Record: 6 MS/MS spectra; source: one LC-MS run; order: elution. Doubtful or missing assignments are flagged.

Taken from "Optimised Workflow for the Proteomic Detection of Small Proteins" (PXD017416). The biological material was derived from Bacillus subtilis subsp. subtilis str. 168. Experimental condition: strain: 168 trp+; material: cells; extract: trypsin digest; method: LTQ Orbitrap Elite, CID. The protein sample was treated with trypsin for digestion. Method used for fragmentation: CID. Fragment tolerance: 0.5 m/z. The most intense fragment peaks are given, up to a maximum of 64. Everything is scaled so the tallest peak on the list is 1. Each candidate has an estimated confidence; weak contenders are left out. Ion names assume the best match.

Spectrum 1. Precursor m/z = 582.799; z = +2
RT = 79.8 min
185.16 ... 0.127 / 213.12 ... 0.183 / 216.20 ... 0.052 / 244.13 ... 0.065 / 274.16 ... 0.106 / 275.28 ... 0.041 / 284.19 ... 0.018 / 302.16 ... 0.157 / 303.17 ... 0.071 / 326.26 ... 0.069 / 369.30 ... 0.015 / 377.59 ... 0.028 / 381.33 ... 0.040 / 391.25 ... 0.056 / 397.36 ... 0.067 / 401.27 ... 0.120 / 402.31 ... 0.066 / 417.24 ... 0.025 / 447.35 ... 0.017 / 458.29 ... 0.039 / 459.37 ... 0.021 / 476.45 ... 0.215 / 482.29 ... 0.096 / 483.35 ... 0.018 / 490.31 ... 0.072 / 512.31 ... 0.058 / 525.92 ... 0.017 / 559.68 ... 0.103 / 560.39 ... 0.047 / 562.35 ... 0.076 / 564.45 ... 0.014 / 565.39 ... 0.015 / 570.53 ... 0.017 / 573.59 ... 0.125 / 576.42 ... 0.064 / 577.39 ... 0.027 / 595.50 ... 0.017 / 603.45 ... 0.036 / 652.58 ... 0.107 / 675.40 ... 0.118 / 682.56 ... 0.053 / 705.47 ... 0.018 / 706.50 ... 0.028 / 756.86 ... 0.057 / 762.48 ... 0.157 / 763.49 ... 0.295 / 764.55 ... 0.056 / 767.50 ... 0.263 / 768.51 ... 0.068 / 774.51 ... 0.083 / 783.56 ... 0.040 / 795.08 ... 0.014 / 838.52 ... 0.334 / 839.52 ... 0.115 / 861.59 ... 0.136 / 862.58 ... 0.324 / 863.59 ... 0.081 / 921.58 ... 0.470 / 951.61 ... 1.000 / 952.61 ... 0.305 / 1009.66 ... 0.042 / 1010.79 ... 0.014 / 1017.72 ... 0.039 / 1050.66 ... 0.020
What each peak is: 447.35 = y4, 562.35 = y5 +D, 675.40 = y6 +L, 774.51 = y7 +V, 921.58 = y8 +F, 244.13 = b2 +(+57.02)-SV, 391.25 = b3 +F, 490.31 = b4 +V, 603.45 = b5 +L, 216.20 = a2
Sequences that fit:
* (+57.02)-SVFVLDENGK [0.35]
* something unlisted [0.65]

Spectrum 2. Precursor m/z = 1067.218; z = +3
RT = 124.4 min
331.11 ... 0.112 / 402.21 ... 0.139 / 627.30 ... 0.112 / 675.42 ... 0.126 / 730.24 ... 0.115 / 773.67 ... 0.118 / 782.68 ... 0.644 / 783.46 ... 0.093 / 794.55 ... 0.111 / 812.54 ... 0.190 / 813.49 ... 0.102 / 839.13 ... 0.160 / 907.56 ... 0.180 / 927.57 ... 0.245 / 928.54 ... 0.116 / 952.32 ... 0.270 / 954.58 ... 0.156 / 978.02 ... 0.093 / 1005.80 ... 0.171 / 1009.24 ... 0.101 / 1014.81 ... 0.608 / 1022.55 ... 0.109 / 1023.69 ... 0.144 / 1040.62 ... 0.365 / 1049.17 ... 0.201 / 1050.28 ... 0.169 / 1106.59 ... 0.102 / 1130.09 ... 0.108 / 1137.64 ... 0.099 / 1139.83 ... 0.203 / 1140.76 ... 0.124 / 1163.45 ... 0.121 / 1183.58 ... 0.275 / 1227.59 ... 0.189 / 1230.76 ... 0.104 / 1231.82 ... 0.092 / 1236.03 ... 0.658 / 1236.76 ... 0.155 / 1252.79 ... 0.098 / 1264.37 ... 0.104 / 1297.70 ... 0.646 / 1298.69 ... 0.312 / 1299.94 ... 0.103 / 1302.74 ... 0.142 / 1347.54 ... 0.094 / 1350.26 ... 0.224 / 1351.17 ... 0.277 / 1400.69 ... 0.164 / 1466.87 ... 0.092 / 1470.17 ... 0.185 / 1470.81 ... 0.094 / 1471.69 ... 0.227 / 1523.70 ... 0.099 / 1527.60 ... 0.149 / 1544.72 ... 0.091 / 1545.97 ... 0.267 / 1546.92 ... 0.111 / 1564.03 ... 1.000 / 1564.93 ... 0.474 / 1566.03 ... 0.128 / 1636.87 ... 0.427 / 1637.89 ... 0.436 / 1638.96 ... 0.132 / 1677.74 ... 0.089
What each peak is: 675.42 = y6, 812.54 = y7 +H, 927.57 = y8 +D, 1040.62 = y9 +I, 1139.83 = y10 +V, 1252.79 = y11 +L, 1466.87 = y13 +VD, 1564.03 = y14 +P, 782.68 = y14++, 839.13 = y15++ +I, 952.32 = y17++ +PE, 1009.24 = y18++ +N, 1130.09 = y20++ +KI, 1236.03 = y22++ +PD, 1350.26 = y25++ +GGD, 1470.81 = y28++ +AAV, 331.11 = b3 +(+57.02)-AMA, 402.21 = b4 +A, 1183.58 = b12, 1297.70 = b13 +N, 1523.70 = b15 +PE, 1636.87 = b16 +I, 1470.17 = b28++, 794.55 = y7-H2O, 1545.97 = y14-H2O, 1527.60 = b29++ or y29-H2O++, 813.49 = y7 iso1, 928.54 = y8 iso1, 1140.76 = y10 iso1, 1298.69 = b13 iso1, 1564.93 = y14 iso1, 1637.89 = b16 iso1
Sequences that fit:
* (+57.02)-AMAAVGGDPDKINPEIPVDLVIDHSVQVDK [0.70]
* AM(+57.02)AAVGGDPDKINPEIPVDLVIDHSVQVDK [0.05]
* something unlisted [0.25]

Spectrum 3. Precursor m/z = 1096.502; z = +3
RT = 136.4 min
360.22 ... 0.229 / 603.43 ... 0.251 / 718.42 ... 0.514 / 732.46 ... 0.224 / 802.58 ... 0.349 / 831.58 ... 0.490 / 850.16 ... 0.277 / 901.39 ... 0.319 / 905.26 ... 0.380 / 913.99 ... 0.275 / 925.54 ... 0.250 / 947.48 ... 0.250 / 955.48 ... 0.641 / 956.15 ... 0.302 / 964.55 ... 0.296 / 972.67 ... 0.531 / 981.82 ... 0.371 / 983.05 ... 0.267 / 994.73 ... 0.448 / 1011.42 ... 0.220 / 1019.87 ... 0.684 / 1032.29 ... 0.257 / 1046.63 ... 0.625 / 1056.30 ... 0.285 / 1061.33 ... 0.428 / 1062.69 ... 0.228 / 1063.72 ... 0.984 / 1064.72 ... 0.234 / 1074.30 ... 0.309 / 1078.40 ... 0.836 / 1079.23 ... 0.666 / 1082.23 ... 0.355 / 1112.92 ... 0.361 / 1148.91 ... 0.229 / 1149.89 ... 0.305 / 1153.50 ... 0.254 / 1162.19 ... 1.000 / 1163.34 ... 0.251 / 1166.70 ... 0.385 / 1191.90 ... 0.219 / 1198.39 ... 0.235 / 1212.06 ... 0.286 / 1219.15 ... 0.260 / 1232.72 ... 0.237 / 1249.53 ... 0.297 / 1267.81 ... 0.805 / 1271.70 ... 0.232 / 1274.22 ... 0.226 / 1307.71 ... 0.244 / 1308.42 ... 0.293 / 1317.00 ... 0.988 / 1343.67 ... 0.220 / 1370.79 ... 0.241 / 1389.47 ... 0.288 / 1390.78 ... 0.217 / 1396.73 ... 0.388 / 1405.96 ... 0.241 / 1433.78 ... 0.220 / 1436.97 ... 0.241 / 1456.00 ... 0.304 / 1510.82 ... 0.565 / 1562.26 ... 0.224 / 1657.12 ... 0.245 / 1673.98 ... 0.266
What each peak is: 360.22 = y3 +ANR, 1046.63 = y9, 905.26 = y17++, 1019.87 = y19++ +QT, 1112.92 = y20++ +W, 1162.19 = y21++ +V, 1212.06 = y22++ +V, 1317.00 = y24++ +PL, 1562.26 = y28++, 964.55 = b8, 1063.72 = b9 +V, 1249.53 = b10 +W, 1307.71 = y24-H2O++, 947.48 = b8-NH3, 831.58 = b15-H2O++, 1064.72 = b9 iso1
Sequences that fit:
* YDDNFPLVVWQTGSGTQSNMNMNEVVANR isolated at M+1 [0.30]
* YDDNFPLVVWQTGSGTQ(+0.98)SNMNMNEVVANR [0.25]
* YDDNFPLVVWQTGSGTQSN(+0.98)MNMNEVVANR [0.15]
* YDDNFPLVVWQ(+0.98)TGSGTQSNMNMNEVVANR [0.05]
* something unlisted [0.25]

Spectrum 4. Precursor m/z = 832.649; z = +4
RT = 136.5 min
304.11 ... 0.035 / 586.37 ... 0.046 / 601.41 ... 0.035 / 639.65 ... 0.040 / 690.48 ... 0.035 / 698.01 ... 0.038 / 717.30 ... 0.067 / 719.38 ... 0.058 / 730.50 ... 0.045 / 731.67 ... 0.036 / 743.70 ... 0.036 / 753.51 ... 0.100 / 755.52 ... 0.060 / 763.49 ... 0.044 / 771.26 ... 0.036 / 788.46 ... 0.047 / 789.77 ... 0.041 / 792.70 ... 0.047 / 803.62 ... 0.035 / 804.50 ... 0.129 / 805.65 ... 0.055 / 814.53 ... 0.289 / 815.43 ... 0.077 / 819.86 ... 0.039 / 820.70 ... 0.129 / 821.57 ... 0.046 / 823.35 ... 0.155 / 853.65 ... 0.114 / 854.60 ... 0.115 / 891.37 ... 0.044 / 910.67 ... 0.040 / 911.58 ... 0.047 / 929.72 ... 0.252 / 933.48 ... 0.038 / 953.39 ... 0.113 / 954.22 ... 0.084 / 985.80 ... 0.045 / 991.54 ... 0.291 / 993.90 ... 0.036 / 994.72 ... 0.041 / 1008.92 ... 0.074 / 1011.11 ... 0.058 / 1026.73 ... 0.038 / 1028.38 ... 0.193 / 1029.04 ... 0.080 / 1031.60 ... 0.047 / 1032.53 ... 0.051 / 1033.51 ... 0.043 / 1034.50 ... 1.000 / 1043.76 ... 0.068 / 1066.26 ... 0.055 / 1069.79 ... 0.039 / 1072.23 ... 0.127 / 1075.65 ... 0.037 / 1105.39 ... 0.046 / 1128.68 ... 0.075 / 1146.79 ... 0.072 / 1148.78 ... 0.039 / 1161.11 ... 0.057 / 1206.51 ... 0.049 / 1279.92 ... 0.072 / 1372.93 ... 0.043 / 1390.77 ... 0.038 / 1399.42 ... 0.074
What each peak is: 304.11 = y2 +ER, 910.67 = y15++, 1148.78 = y19++, 804.50 = y20+++ +D, 853.65 = y21+++ +F, 929.72 = y23+++ +DI, 953.39 = y24+++ +A, 991.54 = y25+++ +N, 1034.50 = y26+++ +E, 1072.23 = y27+++ +I, 1031.60 = b9, 1390.77 = b24++, 1028.38 = y26-H2O+++
Sequences that fit:
* IIENADIFDFELSQEDMDKIDALNKDER isolated at M+1 [0.55]
* IIENADIFDFELSQEDMDKIDALN(+0.98)KDER [0.15]
* IIENADIFDFELSQ(+0.98)EDMDKIDALNKDER [0.15]
* something unlisted [0.15]

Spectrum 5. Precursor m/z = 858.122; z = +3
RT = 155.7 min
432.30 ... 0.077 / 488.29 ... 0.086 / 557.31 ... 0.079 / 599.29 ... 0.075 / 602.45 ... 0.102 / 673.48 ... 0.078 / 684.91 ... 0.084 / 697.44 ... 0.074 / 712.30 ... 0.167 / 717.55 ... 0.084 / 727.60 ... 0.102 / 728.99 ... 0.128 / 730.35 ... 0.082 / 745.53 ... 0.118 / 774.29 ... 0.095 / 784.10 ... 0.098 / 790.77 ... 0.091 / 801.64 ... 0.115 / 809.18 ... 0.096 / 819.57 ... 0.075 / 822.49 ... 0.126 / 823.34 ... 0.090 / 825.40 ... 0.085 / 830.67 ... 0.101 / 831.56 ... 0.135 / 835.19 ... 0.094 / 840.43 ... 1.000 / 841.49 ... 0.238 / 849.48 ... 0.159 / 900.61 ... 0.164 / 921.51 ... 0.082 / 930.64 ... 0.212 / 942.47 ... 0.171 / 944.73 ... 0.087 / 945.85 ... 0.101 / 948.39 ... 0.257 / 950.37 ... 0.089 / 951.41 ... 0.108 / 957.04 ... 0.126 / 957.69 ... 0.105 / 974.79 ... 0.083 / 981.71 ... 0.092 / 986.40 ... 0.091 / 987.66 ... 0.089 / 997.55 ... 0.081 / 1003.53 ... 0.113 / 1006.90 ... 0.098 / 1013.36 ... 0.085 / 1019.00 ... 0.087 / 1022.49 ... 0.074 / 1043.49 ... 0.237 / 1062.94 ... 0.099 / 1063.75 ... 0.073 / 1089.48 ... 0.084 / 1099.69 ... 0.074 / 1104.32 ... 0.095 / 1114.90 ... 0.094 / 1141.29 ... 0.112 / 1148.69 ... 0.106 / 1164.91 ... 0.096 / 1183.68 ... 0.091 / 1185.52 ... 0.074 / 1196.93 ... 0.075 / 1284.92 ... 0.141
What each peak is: -
Sequences that fit: unidentified

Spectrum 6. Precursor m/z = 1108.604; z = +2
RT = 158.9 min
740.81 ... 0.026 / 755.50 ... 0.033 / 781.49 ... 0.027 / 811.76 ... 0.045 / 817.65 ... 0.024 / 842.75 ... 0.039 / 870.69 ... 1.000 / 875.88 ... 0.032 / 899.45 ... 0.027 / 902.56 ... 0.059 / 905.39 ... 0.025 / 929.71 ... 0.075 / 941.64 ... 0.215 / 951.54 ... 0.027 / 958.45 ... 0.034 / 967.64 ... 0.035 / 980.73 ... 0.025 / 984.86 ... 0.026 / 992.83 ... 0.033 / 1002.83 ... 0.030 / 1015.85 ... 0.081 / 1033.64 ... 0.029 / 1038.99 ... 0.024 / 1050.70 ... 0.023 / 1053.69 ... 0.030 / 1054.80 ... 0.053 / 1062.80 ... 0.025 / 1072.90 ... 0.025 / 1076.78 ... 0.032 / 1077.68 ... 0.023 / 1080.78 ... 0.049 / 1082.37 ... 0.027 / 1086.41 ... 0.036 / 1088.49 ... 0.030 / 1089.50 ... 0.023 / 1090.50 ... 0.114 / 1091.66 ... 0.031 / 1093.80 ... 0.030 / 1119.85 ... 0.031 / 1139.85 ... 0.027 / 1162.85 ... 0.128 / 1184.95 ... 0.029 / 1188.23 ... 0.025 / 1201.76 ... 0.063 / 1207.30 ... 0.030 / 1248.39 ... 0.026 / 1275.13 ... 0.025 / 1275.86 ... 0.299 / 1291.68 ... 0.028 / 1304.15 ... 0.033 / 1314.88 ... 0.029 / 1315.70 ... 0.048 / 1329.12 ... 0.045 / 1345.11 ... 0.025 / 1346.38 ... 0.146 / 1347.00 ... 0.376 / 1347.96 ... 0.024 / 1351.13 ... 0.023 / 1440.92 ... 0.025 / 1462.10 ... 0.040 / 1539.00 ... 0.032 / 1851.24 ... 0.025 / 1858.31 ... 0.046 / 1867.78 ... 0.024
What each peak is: 870.69 = y8, 941.64 = y9 +A, 1054.80 = y10 +L, 1201.76 = y11 +F, 1314.88 = y12 +I, 1462.10 = y13 +F, 1858.31 = y17, 929.71 = y17++, 755.50 = b7, 902.56 = b8 +F, 1015.85 = b9 +I, 1162.85 = b10 +F, 1275.86 = b11 +L, 1347.00 = b12 +A, 1347.96 = b12 iso1
Sequences that fit:
* (+26.02)-NAFPEGLFIFLAPPSLSELK [0.40]
* something unlisted [0.60]